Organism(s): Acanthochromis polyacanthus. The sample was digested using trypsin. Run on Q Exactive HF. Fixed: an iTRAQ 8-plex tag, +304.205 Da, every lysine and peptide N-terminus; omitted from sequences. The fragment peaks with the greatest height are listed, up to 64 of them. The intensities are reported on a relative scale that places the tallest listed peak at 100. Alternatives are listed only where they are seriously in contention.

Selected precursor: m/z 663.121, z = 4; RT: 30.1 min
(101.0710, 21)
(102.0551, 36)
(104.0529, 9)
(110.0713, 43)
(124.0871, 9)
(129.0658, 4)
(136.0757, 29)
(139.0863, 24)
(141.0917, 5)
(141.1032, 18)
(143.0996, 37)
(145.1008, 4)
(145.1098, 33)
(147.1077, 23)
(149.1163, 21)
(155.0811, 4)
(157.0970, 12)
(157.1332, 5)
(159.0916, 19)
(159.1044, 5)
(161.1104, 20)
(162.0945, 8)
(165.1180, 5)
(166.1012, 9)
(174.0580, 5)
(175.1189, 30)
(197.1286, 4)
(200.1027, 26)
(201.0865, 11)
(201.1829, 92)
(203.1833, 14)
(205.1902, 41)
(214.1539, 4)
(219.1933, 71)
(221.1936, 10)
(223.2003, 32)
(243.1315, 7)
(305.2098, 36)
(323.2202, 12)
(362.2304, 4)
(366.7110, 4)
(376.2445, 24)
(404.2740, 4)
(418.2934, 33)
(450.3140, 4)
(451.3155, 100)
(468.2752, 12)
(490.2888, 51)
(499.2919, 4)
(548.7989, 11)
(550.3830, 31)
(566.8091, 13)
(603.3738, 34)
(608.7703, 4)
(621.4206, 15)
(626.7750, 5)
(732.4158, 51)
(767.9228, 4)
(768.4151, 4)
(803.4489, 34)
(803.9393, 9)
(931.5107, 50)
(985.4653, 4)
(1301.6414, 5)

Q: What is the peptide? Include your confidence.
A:
- ANLEAQIAEAEERGELAVK	99%

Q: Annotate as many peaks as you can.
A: {"451.32": "y(1) +K", "550.38": "y(2) +V", "621.42": "y(3) +A", "767.92": "y(11)(2+)", "376.24": "b(1) +A", "490.29": "b(2) +N", "603.37": "b(3) +L", "732.42": "b(4) +E", "803.45": "b(5) +A", "931.51": "b(6) +Q", "101.07": "imm. Q", "102.06": "imm. E", "305.21": "whole tag"}

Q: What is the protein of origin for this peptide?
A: Keratin 8 (A0A3Q1GSQ6), residues 353 to 371 (shared; other genes: 1).

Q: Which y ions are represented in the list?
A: y1, y2, y3 and y11.

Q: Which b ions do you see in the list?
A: b1, b2, b3, b4, b5 and b6.

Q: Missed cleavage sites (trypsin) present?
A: 1 missed, following R13.